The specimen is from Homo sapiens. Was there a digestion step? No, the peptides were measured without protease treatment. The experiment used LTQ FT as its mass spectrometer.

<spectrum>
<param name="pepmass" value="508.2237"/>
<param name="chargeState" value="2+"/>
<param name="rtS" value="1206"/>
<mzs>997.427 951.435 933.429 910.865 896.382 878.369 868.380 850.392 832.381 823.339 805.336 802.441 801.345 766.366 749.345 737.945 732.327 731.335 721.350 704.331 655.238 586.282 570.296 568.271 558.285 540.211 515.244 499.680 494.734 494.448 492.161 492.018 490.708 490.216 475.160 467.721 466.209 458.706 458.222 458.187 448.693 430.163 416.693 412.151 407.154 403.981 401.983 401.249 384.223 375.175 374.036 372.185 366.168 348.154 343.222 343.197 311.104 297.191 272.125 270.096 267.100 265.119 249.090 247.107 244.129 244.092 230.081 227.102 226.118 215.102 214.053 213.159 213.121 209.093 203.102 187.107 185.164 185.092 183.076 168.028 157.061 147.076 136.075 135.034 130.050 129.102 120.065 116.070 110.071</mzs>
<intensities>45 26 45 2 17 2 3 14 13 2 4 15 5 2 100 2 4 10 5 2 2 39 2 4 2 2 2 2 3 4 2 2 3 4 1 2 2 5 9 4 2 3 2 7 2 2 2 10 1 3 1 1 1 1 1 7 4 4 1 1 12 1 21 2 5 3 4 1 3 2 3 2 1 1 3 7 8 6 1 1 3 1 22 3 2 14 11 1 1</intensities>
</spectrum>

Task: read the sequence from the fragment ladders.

In neutral form, the 2+ precursor at m/z 508.2237 has a mass of 1014.433 Da.

Stepping through the y ions from the C-terminus, beginning from water plus a proton (19.018):
y1 120.065: +101.047 = T
y2 267.100: +147.035 = M(+15.99)
y3 430.163: +163.063 = Y
From the last y ion to the whole peptide (MH+): 585.28 = residues left unassigned

b ions read from the N-terminal end; the starting point is a proton (1.007):
b2 244.129: +243.122 = maybe D + K, or R + S; order not shown
b3 343.197: +99.068 = V
b4 458.222: +115.025 = D
b5 515.244: +57.022 = G
b6 586.282: +71.038 = A
b7 749.345: +163.063 = Y
b8 896.382: +147.037 = M(+15.99)
Last b ion to whole peptide (MH+, less water): 101.05 = T

So far the sequence reads [243.122]VDGAYM[+15.9949]T, with masses in place of the unread parts.

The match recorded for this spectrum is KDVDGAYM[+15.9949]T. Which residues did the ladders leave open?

- KD: calculated 243.122, observed 243.122
Whole peptide: calculated 1014.433 Da, measured 1014.433.

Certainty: 99%
Fragment annotation: 120.065 y1, 136.075 Y immonium, 187.107 int(DV-CO), 203.102 y2-CH4SO, 215.102 int(DV), 226.118 b2-H2O, 227.102 b2-NH3, 244.092 int(DGA), 244.129 b2, 249.090 y2-H2O, 267.100 y2, 272.125 int(VDG), 311.104 int(YM[+15.9949]), 343.197 b3, 366.168 b7-H2O^2+, 375.175 b7^2+, 407.154 int(DGAY), 412.151 y3-H2O, 430.163 y3, 448.693 b8^2+, 458.222 b4, 515.244 b5, 540.211 y5-H2O, 558.285 a6, 568.271 b6-H2O, 586.282 b6, 655.238 y6-H2O, 721.350 a7, 731.335 b7-H2O, 749.345 b7, 832.381 b8-CH4SO, 868.380 a8, 878.369 b8-H2O, 896.382 b8